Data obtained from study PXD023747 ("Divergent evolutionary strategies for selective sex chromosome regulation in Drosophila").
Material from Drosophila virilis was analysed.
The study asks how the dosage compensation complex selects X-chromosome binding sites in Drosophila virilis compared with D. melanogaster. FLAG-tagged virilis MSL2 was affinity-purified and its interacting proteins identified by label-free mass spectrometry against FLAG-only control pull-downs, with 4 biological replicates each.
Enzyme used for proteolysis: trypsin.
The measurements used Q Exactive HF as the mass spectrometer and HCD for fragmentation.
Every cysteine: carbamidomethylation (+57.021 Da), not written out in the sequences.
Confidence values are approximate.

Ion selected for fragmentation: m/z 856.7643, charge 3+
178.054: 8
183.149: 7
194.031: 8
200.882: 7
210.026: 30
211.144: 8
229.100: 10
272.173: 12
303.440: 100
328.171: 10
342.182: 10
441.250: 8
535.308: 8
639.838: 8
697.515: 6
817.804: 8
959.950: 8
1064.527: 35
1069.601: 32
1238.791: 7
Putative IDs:
1) IPMVPIGWGEMQCPQTTIKEPR: 0.60
Observed mass: 2567.271 Da
Assignments: a2 (183.149); b2 (211.144); y2 (272.173); PMV internal (328.171); b3 (342.182); b4 (441.250); y9^2 (535.308); y18^2 (1064.527); y9 (1069.601)